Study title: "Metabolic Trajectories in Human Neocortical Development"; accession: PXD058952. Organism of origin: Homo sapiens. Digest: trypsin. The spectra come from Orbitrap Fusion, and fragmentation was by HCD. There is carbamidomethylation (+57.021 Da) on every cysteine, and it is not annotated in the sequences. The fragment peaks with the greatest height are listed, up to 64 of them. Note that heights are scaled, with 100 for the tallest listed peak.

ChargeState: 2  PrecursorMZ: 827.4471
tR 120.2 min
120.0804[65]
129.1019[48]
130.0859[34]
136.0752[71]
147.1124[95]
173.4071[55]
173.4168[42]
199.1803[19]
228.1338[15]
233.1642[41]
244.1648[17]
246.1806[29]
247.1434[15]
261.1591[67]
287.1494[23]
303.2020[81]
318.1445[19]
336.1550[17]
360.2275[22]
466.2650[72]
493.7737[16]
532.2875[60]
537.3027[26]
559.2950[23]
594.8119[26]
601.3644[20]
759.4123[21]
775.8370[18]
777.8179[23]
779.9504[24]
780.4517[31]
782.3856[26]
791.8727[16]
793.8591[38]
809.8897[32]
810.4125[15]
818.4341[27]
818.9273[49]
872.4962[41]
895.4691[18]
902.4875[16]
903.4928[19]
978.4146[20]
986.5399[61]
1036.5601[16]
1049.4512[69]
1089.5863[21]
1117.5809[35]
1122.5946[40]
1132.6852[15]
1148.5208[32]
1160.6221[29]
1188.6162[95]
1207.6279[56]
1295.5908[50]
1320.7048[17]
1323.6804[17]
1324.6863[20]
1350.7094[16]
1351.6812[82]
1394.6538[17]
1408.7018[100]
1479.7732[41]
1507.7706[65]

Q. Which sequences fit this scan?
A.
1. FRLDNLLNMAYGVK (confidence 99%)

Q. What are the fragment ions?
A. [(120.0804, "F immonium"), (129.1019, "y1-H2O+"), (130.0859, "y1-NH3+"), (136.0752, "Y immonium"), (147.1124, "y1+"), (228.1338, "int(NL)"), (246.1806, "y2+"), (287.1494, "b2-NH3+"), (303.2020, "y3+"), (466.2650, "y4+"), (493.7737, "b8++"), (532.2875, "b4+"), (537.3027, "y5+"), (559.2950, "b9++"), (594.8119, "b10++"), (759.4123, "b6+"), (782.3856, "y7+"), (818.4341, "prec-H2O++"), (818.9273, "prec-NH3++"), (872.4962, "b7+"), (895.4691, "y8+"), (986.5399, "b8+"), (1089.5863, "a9+"), (1117.5809, "b9+"), (1122.5946, "y10+"), (1160.6221, "a10+"), (1188.6162, "b10+"), (1323.6804, "a11+"), (1324.6863, "a11+ isotope"), (1350.7094, "y12+"), (1351.6812, "b11+"), (1408.7018, "b12+"), (1479.7732, "a13+"), (1507.7706, "b13+")]
Probably mixed in: FLVFVANFDENDPK, 2+, precursor 827.91. Ions: y2+ 244.1648, b2+ 261.1591, b3+ 360.2275, y8+ 978.4146, y9+ 1049.4512, y10+ 1148.5208, y11+ 1295.5908, y12+ 1394.6538